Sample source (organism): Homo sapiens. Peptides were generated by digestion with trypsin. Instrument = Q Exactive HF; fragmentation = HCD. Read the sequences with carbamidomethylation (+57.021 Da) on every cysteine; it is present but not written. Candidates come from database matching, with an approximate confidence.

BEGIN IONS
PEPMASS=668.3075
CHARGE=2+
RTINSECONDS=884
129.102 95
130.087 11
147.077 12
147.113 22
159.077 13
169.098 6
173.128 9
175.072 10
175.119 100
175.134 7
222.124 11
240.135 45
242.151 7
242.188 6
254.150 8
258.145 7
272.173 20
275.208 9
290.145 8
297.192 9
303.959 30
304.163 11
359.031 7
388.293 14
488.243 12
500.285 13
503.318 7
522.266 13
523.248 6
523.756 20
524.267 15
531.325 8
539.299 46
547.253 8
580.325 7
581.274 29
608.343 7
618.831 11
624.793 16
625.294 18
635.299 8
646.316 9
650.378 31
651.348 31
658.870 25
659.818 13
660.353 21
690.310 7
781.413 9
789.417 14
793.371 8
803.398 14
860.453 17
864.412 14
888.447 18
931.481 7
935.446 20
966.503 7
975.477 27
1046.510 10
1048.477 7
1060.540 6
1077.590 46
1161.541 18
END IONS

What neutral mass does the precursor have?
Take the m/z, subtract 1.00728, multiply what remains by 2, and you get 1334.600 Da.

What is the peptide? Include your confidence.
1) SSN[Deamidated]ADAEEKLDR, probability 0.99

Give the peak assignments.
147.077 [a2], 175.072 [b2], 175.119 [y1], 290.145 [y2], 488.243 [y8^2+], 523.756 [y9^2+], 531.325 [y4], 581.274 [y10^2+], 624.793 [y11^2+], 625.294 [y11^2+ isotope], 789.417 [y6], 860.453 [y7], 975.477 [y8], 1046.510 [y9], 1161.541 [y10]

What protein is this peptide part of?
Polyglutamine-binding protein 1 (PQBP1, O60828), residues 94 to 105.